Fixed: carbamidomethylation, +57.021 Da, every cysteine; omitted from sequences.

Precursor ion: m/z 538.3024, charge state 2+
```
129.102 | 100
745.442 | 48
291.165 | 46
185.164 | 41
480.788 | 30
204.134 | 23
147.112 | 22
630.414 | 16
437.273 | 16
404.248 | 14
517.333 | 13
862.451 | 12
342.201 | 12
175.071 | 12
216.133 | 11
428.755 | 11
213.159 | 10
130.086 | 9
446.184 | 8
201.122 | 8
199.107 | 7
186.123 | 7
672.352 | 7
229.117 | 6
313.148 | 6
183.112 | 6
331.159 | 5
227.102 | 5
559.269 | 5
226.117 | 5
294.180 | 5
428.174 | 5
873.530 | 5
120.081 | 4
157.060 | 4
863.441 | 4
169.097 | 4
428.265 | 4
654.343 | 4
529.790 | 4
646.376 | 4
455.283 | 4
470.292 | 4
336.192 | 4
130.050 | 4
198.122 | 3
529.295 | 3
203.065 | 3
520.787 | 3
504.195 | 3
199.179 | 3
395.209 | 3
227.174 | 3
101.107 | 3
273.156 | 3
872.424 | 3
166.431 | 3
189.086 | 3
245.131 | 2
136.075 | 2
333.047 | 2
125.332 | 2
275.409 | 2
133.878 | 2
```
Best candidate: DSKDLLLSGK
Match probability: 0.99
Molecular formula: C46H82N12O17
Explained intensity: 77%
Assignments:
m/z 101.107: immonium K
m/z 129.102: y1-H2O
m/z 130.086: y1-NH3
m/z 147.112: y1
m/z 175.071: a2
m/z 183.112: internal-LS-H2O
m/z 186.123: y2-H2O
m/z 198.122: internal-SK-H2O
m/z 199.179: internal-LL-CO
m/z 201.122: internal-LS
m/z 203.065: b2
m/z 204.134: y2
m/z 216.133: internal-SK
m/z 227.174: internal-LL
m/z 229.117: internal-DL
m/z 273.156: y3-H2O
m/z 291.165: y3
m/z 313.148: b3-H2O
m/z 331.159: b3
m/z 342.201: internal-DLL
m/z 404.248: y4
m/z 428.174: b4-H2O
m/z 428.265: y8-H2O^2
m/z 428.755: y8-NH3^2
m/z 437.273: y8^2
m/z 446.184: b4
m/z 455.283: internal-DLLL
m/z 470.292: internal-KDLL
m/z 480.788: y9^2
m/z 517.333: y5
m/z 529.295: parent-H2O^2
m/z 529.790: parent-NH3^2
m/z 559.269: b5
m/z 630.414: y6
m/z 654.343: b6-H2O
m/z 672.352: b6
m/z 745.442: y7
m/z 873.530: y8

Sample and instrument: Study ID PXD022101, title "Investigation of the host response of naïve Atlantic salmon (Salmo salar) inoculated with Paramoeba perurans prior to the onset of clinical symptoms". The sample was prepared from Salmo salar. The sample: material: blood serum. The sample was digested using trypsin. Instrument: Q Exactive (fragmentation by HCD).